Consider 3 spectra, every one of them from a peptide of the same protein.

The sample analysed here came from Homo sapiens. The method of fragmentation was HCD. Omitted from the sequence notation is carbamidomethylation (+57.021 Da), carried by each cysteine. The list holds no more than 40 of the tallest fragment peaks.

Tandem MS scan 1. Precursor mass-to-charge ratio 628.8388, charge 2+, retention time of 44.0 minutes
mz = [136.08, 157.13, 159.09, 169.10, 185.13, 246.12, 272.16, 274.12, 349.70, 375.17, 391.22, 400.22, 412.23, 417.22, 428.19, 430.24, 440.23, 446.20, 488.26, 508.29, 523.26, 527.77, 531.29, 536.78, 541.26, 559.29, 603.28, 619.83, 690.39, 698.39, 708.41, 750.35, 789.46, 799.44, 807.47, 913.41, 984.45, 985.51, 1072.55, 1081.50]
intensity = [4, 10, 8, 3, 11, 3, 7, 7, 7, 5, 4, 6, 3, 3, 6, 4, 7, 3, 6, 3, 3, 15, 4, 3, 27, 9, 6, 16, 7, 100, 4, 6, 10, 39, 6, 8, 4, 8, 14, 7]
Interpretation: ALSWTPIAQNR
Chance of being right: 99%
Other possibilities: nothing close
Labelled peaks: 698.39 (y6), 799.44 (y7), 619.83 (precursor-18(2+)), 527.77 (y9-18(2+)), 1072.55 (y9), 185.13 (b2), 157.13 (a2), 559.29 (b5), 159.09 (imm. W), 985.51 (y8), 274.12 (internal-SW), 349.70 (y6(2+)), 440.23 (b4-18), 272.16 (b3), 488.26 (y4), 400.22 (y7(2+)), 375.17 (internal-SWT), 391.22 (y7-18(2+)), 531.29 (a5), 536.78 (y9(2+)), 417.22 (y3), 246.12 (internal-SW-28)

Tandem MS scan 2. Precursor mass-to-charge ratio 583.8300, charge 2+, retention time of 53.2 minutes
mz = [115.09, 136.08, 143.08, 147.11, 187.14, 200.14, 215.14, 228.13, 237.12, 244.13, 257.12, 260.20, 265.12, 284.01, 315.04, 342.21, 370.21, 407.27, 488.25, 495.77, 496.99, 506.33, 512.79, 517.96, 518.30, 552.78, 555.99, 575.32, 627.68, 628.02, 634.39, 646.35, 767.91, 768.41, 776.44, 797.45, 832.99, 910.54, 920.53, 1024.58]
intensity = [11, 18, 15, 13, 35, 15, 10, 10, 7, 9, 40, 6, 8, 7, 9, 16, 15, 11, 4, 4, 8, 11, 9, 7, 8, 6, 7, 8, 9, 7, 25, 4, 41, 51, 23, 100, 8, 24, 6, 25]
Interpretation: AANLYQVFIK
Chance of being right: 99%
Other possibilities: nothing close
Labelled peaks: 797.45 (y6), 257.12 (b3), 1024.58 (y8), 634.39 (y5), 910.54 (y7), 136.08 (imm. Y), 342.21 (a4), 143.08 (b2), 200.14 (internal-NL-28), 370.21 (b4), 147.11 (y1), 115.09 (a2), 506.33 (y4), 407.27 (y3), 228.13 (internal-NL), 512.79 (y8(2+)), 575.32 (precursor-17(2+)), 260.20 (y2)

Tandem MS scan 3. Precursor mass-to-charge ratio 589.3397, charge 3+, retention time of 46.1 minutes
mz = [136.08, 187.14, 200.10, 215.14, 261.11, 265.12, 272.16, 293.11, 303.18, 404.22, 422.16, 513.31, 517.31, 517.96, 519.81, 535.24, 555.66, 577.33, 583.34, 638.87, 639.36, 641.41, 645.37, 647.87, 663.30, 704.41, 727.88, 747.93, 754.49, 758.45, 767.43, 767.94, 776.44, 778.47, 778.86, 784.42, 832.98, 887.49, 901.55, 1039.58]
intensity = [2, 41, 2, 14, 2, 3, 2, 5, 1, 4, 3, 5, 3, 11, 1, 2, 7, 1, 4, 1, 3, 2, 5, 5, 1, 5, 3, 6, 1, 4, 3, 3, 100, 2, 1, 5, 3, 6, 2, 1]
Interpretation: TLGSIQQHFLKPLQR
Chance of being right: 99%
Other possibilities: nothing close
Labelled peaks: 776.44 (y13(2+)), 187.14 (a2), 215.14 (b2), 517.96 (y13(3+)), 555.66 (y14(3+)), 747.93 (y12(2+)), 704.41 (y11(2+)), 513.31 (y4), 647.87 (y10(2+)), 583.34 (precursor-18(3+)), 767.94 (y13-18(2+) M+1), 767.43 (y13-18(2+)), 639.36 (y10-17(2+)), 832.98 (y14(2+)), 901.55 (y7), 272.16 (b3), 641.41 (y5), 754.49 (y6), 303.18 (y2), 519.81 (y8(2+))

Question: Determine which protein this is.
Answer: Proto-oncogene vav (VAV1, P15498).

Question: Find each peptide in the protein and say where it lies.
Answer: ALSWTPIAQNR (114-124), TLGSIQQHFLKPLQR (212-226), AANLYQVFIK (263-272).

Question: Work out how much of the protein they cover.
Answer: The coverage comes to 36 of 845 residues, or 4%.